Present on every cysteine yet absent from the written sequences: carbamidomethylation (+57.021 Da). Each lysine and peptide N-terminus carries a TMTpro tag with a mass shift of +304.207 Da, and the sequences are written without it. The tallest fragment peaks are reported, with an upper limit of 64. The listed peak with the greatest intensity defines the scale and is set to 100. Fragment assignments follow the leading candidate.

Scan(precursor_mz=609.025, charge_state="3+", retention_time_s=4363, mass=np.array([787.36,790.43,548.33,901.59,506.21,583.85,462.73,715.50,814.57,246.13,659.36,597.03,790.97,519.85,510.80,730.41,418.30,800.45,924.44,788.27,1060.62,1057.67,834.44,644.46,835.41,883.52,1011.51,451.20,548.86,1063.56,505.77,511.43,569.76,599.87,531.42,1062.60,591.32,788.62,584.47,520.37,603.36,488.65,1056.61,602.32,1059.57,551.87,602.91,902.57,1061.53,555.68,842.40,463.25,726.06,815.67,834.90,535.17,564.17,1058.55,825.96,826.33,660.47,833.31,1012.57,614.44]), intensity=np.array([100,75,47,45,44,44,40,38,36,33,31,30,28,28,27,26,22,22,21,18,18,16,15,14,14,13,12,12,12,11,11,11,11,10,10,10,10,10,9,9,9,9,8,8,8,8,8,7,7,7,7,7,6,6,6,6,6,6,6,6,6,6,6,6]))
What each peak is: 246.13 = y2, 602.32 = y6, 659.36 = y7, 730.41 = y8, 787.36 = y9, 924.44 = y10, 462.73 = y10^2, 1011.51 = y11, 506.21 = y11^2, 555.68 = y12^2, 591.32 = y13^2, 418.30 = b1, 531.42 = b2, 644.46 = b3, 715.50 = b4, 814.57 = b5, 901.59 = b6, 519.85 = b7^2, 548.33 = b8^2, 583.85 = b9^2, 726.06 = b13^2, 790.43 = b14^2, 825.96 = b15^2, 883.52 = b6-H2O, 788.27 = y9 isotope, 815.67 = b5 isotope, 902.57 = b6 isotope, 1012.57 = y11 isotope
Match: LLLAVSHGAGGGIEAR (confidence 99%)
Elemental formula: C74[13C]7H138N22[15N]2O23; Monoisotopic mass: 1824.0542 Da; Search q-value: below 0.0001; Observed mass: 1824.053 Da; Residues the ladder does not order: G11-I13

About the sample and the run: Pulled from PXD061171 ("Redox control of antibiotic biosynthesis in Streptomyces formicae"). In terms of species, the sample is from Streptomyces formicae. The sample: material: whole-cell biomass; medium: SFM agar; time: 5 days growth. enzyme=trypsin. MS2 spectra: CID, acquired on Orbitrap Eclipse. Low-resolution MS/MS; allow 0.5 m/z on fragment masses.